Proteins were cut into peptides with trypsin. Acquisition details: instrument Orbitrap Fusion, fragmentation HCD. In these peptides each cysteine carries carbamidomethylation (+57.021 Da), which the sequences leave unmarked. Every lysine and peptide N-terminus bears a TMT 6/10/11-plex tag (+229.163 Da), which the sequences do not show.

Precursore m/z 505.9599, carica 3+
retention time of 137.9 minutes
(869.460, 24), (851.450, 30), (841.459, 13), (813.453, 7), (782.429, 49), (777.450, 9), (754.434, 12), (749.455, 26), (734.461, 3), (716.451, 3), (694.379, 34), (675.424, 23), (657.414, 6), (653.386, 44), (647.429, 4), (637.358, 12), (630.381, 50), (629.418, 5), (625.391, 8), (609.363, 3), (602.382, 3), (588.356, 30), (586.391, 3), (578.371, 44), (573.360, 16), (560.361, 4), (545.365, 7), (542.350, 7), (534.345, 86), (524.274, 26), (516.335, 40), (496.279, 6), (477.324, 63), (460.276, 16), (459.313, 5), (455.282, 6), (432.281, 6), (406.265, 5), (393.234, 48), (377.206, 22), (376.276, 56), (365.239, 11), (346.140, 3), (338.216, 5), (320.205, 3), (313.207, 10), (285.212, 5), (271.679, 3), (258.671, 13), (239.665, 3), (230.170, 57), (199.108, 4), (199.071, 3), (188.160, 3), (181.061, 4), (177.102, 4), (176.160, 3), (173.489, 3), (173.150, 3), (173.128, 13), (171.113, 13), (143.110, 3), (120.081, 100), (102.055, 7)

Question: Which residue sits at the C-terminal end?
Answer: K = lysine.

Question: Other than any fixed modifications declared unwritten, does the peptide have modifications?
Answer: Yes, as follows: oxidation on M1.

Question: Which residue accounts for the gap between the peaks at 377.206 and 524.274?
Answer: Observed difference: 147.068. Matching residue: phenylalanine (F). Residue mass: 147.068.

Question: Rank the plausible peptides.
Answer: M[Oxidation]FLGFPTTK - near certain

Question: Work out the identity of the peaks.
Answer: 376.276 y(1), 477.324 y(2), 578.371 y(3), 675.424 y(4), 338.216 y(4)^2, 377.206 b(1), 524.274 b(2), 637.358 b(3), 694.379 b(4), 459.313 y(2)-H2O, 560.361 y(3)-H2O, 657.414 y(4)-H2O, 460.276 b(2)-CH4SO, 573.360 b(3)-CH4SO, 630.381 b(4)-CH4SO, 777.450 b(5)-CH4SO, 496.279 a(2), 609.363 a(3), 120.081 imm F, 230.170 intact tag
Probable co-eluting peptide: YIFESIGTK (3+, m/z 505.97): 534.345 y(3), 647.429 y(4), 653.386 b(3), 734.461 y(5), 782.429 b(4), 869.460 b(5)